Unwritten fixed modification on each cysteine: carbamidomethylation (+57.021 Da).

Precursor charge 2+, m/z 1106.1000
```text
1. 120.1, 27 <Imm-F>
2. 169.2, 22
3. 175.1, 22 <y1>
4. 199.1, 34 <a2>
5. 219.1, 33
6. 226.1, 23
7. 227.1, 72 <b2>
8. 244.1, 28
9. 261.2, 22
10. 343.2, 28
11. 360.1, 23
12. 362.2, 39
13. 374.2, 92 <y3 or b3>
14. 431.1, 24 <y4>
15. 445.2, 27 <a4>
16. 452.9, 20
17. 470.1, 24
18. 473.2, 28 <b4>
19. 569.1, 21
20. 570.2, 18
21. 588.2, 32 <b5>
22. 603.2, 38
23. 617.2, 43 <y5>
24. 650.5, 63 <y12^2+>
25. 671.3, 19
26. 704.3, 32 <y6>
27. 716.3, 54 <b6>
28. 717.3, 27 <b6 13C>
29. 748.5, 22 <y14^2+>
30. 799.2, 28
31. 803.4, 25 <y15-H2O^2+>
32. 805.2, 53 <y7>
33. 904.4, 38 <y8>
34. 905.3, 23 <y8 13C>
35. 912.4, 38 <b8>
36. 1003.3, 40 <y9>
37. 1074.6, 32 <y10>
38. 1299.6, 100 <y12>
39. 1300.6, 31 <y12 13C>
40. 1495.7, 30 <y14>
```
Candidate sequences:
  ILFVDQPVPQAVVTSWGAQR, 0.95
Theoretical neutral mass: 2210.1848 Da
Mass error: +0.3 ppm
Intensity explained: 72%
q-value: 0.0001

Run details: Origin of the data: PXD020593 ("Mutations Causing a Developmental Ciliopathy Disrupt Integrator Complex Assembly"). Species listed for the study: Drosophila melanogaster and Homo sapiens. Sample details: strain: S2. The sample was digested using trypsin. Tandem mass spectra were obtained on Orbitrap Fusion. MS2 resolution: low (0.5 m/z tolerance).